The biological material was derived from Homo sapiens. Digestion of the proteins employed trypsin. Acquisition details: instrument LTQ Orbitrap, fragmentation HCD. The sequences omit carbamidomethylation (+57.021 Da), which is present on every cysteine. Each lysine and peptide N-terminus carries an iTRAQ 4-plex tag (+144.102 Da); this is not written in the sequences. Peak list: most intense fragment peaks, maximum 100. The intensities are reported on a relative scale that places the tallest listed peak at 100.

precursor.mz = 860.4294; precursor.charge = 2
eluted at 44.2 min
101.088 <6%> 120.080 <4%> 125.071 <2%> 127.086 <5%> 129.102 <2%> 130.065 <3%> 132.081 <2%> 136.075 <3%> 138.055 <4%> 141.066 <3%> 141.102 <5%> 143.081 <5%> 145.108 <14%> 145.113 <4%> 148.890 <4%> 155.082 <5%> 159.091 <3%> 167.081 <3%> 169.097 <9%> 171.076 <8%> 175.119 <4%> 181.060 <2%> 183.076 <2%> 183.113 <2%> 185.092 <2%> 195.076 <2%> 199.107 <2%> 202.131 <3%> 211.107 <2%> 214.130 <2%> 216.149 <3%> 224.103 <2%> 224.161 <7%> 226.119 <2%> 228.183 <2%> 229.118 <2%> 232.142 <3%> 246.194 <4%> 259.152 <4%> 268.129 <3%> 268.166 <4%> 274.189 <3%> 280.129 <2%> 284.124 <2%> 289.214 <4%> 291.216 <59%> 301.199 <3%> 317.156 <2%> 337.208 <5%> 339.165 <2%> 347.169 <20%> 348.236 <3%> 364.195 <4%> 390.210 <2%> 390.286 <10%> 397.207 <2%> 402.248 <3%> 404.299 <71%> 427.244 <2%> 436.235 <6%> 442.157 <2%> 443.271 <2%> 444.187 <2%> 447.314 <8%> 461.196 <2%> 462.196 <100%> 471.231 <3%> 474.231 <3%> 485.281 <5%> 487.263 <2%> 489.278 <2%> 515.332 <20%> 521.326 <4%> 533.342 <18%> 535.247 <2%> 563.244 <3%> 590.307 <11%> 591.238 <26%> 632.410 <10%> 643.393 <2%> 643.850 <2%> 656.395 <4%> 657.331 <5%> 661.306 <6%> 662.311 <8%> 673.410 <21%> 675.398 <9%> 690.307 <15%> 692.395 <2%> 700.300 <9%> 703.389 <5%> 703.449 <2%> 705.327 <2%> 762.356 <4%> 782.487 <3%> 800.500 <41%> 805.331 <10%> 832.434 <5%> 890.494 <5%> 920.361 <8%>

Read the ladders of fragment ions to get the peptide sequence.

Precursor: m/z 860.4294; charge: 2+; neutral mass: 1718.844 Da.

y ladder, read from the C-terminal end, beginning with water plus a proton (19.018):
y1 291.216: +272.198 = K(+144.10)
y2 404.299: +113.083 = L/I
y3 533.342: +129.043 = E
y4 632.410: +99.068 = V
y5 703.449: +71.039 = A
y6 800.500: +97.051 = P
Step from the final y ion to the whole peptide (MH+): 919.35 = unidentified residues

Take a proton (1.007) as the start and read the b series from the N-terminus:
b1 232.142: +231.135 = S with the terminal +144.10
b2 347.169: +115.027 = D
b3 462.196: +115.027 = D
b4 591.238: +129.042 = E
b5 690.307: +99.069 = V
b6 805.331: +115.024 = D
b7 920.361: +115.030 = D

The matching peptide is SDDEVDDPAVELK; 1718.845 Da is its calculated mass. Telling L from I takes more than these masses.

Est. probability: 0.99
Assignments: 141.102 internal PA-CO, 145.108 cleaved tag, 169.097 internal PA, 211.107 internal EV-H2O, 229.118 internal EV, 232.142 b1, 268.166 internal PAV, 274.189 y1-NH3, 284.124 internal DPA, 291.216 y1, 347.169 b2, 397.207 internal PAVE, 404.299 y2, 444.187 b3-H2O, 462.196 b3, 515.332 y3-H2O, 533.342 y3, 563.244 a4, 591.238 b4, 632.410 y4, 662.311 a5, 690.307 b5, 703.449 y5, 782.487 y6-H2O, 800.500 y6, 805.331 b6, 920.361 b7